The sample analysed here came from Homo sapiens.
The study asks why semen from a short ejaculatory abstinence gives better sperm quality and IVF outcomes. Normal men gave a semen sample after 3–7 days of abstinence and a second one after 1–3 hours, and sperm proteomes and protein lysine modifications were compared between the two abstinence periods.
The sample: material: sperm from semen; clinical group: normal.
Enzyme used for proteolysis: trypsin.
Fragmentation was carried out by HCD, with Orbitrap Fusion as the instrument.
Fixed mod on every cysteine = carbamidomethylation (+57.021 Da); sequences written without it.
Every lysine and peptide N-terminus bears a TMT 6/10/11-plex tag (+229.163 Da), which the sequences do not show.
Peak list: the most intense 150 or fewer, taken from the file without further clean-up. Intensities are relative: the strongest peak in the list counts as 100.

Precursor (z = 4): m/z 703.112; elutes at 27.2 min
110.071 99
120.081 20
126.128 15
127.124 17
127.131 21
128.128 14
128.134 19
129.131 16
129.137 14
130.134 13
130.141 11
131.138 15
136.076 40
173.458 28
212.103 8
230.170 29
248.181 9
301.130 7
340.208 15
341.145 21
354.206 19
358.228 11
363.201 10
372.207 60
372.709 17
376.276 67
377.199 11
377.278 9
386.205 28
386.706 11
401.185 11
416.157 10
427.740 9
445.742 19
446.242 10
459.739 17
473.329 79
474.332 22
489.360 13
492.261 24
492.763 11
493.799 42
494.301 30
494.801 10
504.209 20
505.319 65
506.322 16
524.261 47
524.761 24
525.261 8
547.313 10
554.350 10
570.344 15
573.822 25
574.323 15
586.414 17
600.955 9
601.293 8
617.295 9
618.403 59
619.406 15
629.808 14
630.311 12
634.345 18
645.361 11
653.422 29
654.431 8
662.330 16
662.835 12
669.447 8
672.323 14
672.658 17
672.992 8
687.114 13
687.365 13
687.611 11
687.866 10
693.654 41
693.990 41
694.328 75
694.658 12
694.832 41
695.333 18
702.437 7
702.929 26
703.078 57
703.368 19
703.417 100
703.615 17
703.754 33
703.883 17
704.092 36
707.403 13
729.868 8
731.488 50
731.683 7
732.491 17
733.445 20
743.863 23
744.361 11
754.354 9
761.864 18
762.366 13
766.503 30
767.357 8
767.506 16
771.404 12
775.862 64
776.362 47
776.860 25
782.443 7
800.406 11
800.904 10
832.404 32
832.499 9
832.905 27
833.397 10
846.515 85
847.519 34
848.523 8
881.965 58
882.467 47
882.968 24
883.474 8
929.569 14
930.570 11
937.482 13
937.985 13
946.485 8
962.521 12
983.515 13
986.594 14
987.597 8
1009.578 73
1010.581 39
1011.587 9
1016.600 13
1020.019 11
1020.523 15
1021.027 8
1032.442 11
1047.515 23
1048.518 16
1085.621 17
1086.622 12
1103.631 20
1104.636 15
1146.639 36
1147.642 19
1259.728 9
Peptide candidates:
- VAM(+15.99)SHFEPNEYIHYDLLEK	0.99
Mods: oxidation on M3; Molecular formula: C123[13C]8H195N27[15N]2O37S; Explained intensity: 62%; Cleavages seen: 15 of 18; From protein: Aconitate hydratase, mitochondrial (ACO2, Q99798); Taxon: Homo sapiens; Measured neutral mass: 2808.419 Da
Annotation: 110.07 imm(H), 120.08 imm(F), 126.13 reporter, 127.12 reporter, 127.13 reporter, 128.13 reporter, 128.13 reporter, 129.13 reporter, 129.14 reporter, 130.13 reporter, 130.14 reporter, 131.14 reporter, 136.08 imm(Y), 212.10 int(PN), 230.17 intact tag, 301.13 int(HY), 341.15 int(EPN), 376.28 y1, 377.20 b5-H2O++, 377.28 y1 isotope, 386.21 b5++, 386.71 b5++ isotope, 416.16 int(HYD), 459.74 b6++, 504.21 int(PNEY), 505.32 y2, 506.32 y2 isotope, 524.26 b7++, 524.76 b7++ isotope, 525.26 b7++ 2nd isotope, 547.31 b3, 570.34 b4-CH4SO, 573.82 y7++, 574.32 y7++ isotope, 600.96 b13+++, 601.29 b13+++ isotope, 617.30 int(PNEYI), 618.40 y3, 619.41 y3 isotope, 629.81 b9++, 630.31 b9++ isotope, 634.35 b4, 687.11 prec-CH4SO++++, 687.37 prec-CH4SO++++ isotope, 687.61 prec-CH4SO++++ 2nd isotope, 687.87 prec-CH4SO++++ 3rd isotope, 693.65 b15+++, 693.99 b15+++ isotope, 694.33 b10++, 694.83 b10++ isotope, 695.33 b10++ 2nd isotope, 707.40 b5-CH4SO, 731.49 y4, 732.49 y4 isotope, 754.35 int(PNEYIH), 771.40 b5, 775.86 b11++, 776.36 b11++ isotope, 776.86 b11++ 2nd isotope, 832.40 b12++, 832.91 b12++ isotope, 846.52 y5, 847.52 y5 isotope, 848.52 y5 2nd isotope, 881.97 y12++, 882.47 y12++ isotope, 882.97 y12++ 2nd isotope, 883.47 y12++ 3rd isotope, 937.48 y13-H2O++, 937.99 y13-H2O++ isotope, 946.49 y13++, 983.52 b7-CH4SO, 1009.58 y6, 1010.58 y6 isotope, 1011.59 y6 2nd isotope, 1020.02 y14++, 1020.52 y14++ isotope, 1021.03 y14++ 2nd isotope, 1047.52 b7, 1048.52 b7 isotope, 1146.64 y7, 1147.64 y7 isotope, 1259.73 y8